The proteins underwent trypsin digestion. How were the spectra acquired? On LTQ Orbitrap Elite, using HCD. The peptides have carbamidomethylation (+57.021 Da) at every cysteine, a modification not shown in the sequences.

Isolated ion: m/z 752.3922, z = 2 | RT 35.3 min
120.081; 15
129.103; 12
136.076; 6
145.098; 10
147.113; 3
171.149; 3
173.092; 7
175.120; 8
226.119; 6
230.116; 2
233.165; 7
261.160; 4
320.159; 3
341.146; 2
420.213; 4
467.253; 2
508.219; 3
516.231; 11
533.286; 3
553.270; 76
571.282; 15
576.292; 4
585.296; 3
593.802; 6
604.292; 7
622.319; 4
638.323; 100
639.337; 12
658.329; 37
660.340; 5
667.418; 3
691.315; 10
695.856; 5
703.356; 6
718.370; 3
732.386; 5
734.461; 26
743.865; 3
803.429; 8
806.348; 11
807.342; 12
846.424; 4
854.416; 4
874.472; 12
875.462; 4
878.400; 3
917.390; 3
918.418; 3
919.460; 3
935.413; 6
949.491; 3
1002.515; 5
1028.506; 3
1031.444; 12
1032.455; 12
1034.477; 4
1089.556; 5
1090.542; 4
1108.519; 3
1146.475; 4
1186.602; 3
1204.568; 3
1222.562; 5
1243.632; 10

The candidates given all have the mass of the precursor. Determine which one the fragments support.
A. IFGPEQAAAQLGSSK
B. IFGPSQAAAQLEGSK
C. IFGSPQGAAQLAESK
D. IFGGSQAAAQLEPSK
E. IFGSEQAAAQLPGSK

B = IFGPSQAAAQLEGSK. Matching b and y ions: 8 for A, 14 for B, 9 for C, 7 for D and 7 for E.

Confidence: 99%
Annotated peaks: 120.081 is imm(F), 129.103 is y1-H2O, 147.113 is y1, 233.165 is a2, 261.160 is b2, 420.213 is y4, 533.286 is y5, 585.296 is y12-NH3^2+, 593.802 is y12^2+, 622.319 is y13^2+, 695.856 is y14^2+, 732.386 is y7, 803.429 is y8, 874.472 is y9, 1002.515 is y10, 1089.556 is y11, 1186.602 is y12, 1243.632 is y13